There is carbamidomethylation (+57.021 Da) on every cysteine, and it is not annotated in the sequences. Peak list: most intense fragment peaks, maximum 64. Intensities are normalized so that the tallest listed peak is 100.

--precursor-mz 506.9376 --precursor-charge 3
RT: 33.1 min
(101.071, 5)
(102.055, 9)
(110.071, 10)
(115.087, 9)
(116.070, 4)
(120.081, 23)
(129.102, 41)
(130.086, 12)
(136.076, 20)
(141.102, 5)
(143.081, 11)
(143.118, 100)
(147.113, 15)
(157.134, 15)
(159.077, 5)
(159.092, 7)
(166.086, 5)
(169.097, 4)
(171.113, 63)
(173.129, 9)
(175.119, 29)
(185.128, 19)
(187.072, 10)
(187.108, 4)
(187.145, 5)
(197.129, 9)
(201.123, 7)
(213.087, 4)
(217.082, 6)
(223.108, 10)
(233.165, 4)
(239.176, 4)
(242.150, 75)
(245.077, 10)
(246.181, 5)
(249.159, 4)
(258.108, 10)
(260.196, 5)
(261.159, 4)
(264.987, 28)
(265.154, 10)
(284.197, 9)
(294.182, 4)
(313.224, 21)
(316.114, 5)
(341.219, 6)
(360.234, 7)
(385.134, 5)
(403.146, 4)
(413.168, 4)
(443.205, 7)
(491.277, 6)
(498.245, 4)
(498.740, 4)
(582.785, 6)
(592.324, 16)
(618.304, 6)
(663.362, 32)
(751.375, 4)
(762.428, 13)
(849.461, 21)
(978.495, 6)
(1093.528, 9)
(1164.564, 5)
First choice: not identified
Measured neutral mass: 1517.791 Da

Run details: Protease: trypsin. Precursors were fragmented using HCD; instrument: Q Exactive Plus.